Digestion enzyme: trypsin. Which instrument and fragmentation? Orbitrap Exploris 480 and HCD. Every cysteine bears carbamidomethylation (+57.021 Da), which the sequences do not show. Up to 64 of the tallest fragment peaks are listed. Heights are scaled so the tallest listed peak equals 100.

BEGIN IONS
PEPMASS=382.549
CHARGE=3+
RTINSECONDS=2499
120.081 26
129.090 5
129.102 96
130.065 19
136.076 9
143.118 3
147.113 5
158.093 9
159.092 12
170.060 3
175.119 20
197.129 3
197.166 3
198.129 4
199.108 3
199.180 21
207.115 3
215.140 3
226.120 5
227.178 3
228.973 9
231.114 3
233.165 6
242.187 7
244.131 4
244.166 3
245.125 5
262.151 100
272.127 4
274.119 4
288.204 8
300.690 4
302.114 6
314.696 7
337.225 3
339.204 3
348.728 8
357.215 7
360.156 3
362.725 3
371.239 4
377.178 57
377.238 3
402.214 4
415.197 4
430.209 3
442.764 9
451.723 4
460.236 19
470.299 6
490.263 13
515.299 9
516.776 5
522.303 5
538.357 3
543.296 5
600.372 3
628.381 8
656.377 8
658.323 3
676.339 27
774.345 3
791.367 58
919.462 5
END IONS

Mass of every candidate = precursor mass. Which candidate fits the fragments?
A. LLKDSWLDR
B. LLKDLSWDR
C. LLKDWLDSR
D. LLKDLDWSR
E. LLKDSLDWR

C fits best.

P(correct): 99%
Peak annotations:
mz,ion
262.151,y2
791.367,y6
377.178,y3
676.339,y5
199.180,a2
175.119,y1
460.236,y7(2+)
490.263,y4
159.092,imm. W
158.093,y1-NH3
628.381,a5
656.377,b5
242.187,LK internal
357.215,LKD internal
302.114,DW internal
470.299,b4
919.462,y7
543.296,LKDW internal
245.125,y2-NH3
516.776,y8(2+)
415.197,DWL internal
451.723,y7-NH3(2+)
274.119,DW-CO internal
244.131,KD internal
774.345,y6-NH3
227.178,b2
360.156,y3-NH3
658.323,y5-H2O
430.209,KDW internal